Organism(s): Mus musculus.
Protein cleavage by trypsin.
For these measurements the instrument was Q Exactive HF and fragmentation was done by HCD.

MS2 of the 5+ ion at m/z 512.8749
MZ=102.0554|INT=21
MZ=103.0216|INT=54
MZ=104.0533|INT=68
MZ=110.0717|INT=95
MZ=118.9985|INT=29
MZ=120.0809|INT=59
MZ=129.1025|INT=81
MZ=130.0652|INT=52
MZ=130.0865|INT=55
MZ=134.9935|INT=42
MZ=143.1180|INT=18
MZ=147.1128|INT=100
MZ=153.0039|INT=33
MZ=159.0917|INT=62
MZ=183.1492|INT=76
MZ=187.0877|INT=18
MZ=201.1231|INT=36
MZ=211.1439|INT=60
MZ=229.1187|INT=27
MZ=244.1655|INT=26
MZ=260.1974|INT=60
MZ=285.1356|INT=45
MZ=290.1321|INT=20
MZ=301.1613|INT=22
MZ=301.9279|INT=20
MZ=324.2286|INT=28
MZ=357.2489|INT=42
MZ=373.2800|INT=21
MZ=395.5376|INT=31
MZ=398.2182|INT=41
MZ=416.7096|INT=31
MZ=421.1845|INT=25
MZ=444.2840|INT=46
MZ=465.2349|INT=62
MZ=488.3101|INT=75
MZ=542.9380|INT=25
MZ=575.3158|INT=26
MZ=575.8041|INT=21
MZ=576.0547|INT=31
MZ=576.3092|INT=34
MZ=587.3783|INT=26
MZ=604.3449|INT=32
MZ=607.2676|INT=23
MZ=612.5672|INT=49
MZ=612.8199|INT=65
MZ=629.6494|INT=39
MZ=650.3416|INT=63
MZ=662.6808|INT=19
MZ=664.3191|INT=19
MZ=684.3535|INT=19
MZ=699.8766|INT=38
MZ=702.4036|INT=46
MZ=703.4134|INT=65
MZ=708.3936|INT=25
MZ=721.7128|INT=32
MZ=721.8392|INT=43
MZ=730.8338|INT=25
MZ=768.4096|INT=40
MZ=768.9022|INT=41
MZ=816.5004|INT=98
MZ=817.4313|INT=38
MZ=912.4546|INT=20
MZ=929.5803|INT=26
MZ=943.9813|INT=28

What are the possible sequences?
IFHIDTNALHVPRDGAEVMSPLK
Estimated probability: 99%
Could also be: none

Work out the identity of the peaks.
- 147.1128: y(1) +K
- 260.1974: y(2) +L
- 357.2489: y(3) +P
- 444.2840: y(4) +S
- 575.3158: y(5) +M
- 650.3416: y(12)++
- 699.8766: y(13)++ +V
- 768.4096: y(14)++ +H
- 721.7128: y(20)+++
- 398.2182: b(3) +IFH
- 912.4546: b(8)
- 943.9813: b(17)++
- 629.6494: b(17)+++
- 662.6808: b(18)+++ +V
- 129.1025: y(1)-H2O
- 130.0865: y(1)-NH3
- 102.0554: imm. E
- 104.0533: imm. M
- 110.0717: imm. H
- 120.0809: imm. F

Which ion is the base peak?
The annotation at m/z 147.1128 is y(1), which stands for the last residue (K), charge 1+.

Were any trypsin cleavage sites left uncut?
Total missed: 1 (after R13).

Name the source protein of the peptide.
Actin-like protein 6B (Actl6b, Q99MR0), residues 64 to 86.

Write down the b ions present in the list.
b3, b8, b17 and b18.